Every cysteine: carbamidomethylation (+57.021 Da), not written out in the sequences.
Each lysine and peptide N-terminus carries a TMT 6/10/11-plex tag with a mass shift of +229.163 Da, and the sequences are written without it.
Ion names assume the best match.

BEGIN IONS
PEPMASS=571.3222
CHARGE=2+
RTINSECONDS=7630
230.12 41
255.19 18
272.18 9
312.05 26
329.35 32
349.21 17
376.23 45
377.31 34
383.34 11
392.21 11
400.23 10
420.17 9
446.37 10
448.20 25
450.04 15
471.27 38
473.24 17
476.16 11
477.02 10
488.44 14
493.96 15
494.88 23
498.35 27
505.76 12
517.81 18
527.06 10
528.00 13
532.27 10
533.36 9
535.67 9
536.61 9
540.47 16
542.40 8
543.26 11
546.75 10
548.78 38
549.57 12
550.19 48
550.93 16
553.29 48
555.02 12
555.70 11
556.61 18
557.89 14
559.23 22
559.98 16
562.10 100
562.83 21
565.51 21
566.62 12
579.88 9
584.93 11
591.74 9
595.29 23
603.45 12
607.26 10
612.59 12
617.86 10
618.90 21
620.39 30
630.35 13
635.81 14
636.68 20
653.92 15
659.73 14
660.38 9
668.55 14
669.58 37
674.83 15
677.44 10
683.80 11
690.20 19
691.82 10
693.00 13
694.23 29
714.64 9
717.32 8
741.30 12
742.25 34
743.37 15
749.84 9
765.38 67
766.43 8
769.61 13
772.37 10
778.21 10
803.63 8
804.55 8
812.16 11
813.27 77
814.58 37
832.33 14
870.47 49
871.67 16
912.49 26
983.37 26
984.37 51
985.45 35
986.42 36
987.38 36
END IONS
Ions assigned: 562.10 precursor-H2O²⁺; 813.27 b5; 765.38 y7; 870.47 b6; 742.25 b4; 329.35 y3; 694.23 y6; 448.20 b2; 595.29 b3; 349.21 a1; 871.67 b6 iso1; 743.37 b4 iso1; 400.23 y4; 272.18 y2; 420.17 a2; 766.43 y7 iso1
Likeliest peptide: FAFFAGPR
Confidence: very likely
Molecular formula: C54[13C]4H81N12[15N]O11; Observed mass: 1140.630 Da; Order not shown by the fragments: P7-R8

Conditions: Organisms in this study: Homo sapiens and Mus musculus. Sample details: material: hippocampus; tmt channels: Ubqln2 knockout and wild type littermates mixed; method: TMT10-plex SPS-MS3, Orbitrap Fusion; fraction: 3. The proteins underwent trypsin digestion. How were the ions fragmented? By CID. Fragment tolerance: 0.5 m/z.